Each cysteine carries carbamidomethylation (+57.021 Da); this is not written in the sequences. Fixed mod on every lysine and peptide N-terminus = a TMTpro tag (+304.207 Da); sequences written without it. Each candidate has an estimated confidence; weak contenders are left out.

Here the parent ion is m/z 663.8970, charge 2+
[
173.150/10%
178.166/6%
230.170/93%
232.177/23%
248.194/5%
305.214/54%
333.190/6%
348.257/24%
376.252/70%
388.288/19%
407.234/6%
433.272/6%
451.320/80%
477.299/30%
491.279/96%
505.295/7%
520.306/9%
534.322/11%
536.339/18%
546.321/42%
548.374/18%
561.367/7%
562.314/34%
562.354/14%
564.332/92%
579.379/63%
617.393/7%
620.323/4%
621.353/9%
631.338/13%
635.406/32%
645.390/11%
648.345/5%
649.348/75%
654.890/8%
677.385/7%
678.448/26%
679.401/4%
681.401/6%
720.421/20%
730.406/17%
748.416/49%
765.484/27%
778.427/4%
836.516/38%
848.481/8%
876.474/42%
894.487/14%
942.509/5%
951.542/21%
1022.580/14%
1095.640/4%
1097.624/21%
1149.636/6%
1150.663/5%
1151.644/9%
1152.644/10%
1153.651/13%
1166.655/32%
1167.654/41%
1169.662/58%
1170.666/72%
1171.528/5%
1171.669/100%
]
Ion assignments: 305.214 -> cleaved tag, 348.257 -> a1, 376.252 -> b1, 451.320 -> y1, 491.279 -> b2, 534.322 -> a3, 561.367 -> y2-H2O, 562.314 -> b3, 562.354 -> y2-NH3, 579.379 -> y2, 621.353 -> a4, 631.338 -> b4-H2O, 649.348 -> b4, 654.890 -> prec-H2O(2+), 678.448 -> y3, 720.421 -> a5, 730.406 -> b5-H2O, 748.416 -> b5, 765.484 -> y4, 836.516 -> y5, 848.481 -> a6, 876.474 -> b6, 951.542 -> y6
Top hit: ADASVQK
Estimated probability: 0.99
Mods: only the fixed ones | Formula: C45[13C]14H101N11[15N]4O18 | Calculated monoisotopic mass: 1325.7800 Da | Precursor error: -0.4 ppm | Neutral mass: 1325.779 Da

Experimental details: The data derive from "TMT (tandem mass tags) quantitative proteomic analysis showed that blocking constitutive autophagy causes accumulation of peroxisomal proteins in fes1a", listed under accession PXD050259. Sample organism: Arabidopsis thaliana. Enzyme: trypsin. Recorded with HCD fragmentation (instrument: Q Exactive HF).